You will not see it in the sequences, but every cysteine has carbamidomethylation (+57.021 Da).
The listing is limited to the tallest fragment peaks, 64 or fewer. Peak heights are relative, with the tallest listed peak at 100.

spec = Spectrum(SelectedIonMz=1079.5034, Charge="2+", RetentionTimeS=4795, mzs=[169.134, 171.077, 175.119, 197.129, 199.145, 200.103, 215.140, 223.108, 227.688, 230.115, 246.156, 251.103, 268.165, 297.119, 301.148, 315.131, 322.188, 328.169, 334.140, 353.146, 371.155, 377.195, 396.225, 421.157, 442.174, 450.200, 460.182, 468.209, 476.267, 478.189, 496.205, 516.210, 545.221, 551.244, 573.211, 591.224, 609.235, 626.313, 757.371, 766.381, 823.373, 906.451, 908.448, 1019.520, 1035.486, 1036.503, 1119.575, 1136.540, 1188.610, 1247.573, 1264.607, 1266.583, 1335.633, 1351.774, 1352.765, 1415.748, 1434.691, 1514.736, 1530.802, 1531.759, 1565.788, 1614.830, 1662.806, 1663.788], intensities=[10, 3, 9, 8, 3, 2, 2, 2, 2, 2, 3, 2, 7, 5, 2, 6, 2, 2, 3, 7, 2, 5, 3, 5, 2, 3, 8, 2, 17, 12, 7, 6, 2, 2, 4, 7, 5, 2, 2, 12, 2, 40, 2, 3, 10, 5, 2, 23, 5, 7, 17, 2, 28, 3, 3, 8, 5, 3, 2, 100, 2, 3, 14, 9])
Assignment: GSTSYMPVAQTEPFADVMAR 99%
Modified residues: none; Chemical formula: C93H144N24O31S2; Monoisotopic mass: 2156.9871 Da; Precursor error: +2.4 ppm; Share of listed intensity explained: 77%; Bonds covered: 12 of 19; Protein match: Cytochrome c (MXAN_5402, Q1D1C4); Protein positions: 34-53; Organism: Myxococcus xanthus; Neutral mass: 2156.992 Da; Order not shown by the fragments: G1-Y5, P13-D16
Assigned peaks: 169.134 internal PV-CO | 175.119 y1 | 197.129 internal PV | 200.103 internal AQ | 223.108 internal SY-CO | 230.115 internal QT | 246.156 y2 | 251.103 internal SY | 268.165 internal PVA | 301.148 internal AQT | 315.131 b4-H2O | 328.169 internal MPV | 334.140 internal FAD | 377.195 y3 | 396.225 internal PVAQ | 468.209 a5 | 476.267 y4 | 478.189 b5-H2O | 496.205 b5 | 609.235 b6-H2O | 626.313 internal PVAQTE | 757.371 y14-H2O^2 | 766.381 y14^2 | 823.373 b8 | 906.451 y8 | 1035.486 y9 | 1136.540 y10 | 1247.573 y11-NH3 | 1264.607 y11 | 1335.633 y12 | 1434.691 y13 | 1514.736 y14-NH3 | 1531.759 y14 | 1662.806 y15

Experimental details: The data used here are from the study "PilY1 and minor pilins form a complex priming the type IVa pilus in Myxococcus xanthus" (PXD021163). The sample was prepared from Myxococcus xanthus DK 1622. Recorded for this sample: strain: DK1622 derivative. The protein sample was treated with trypsin for digestion. The measurements were made on Q Exactive.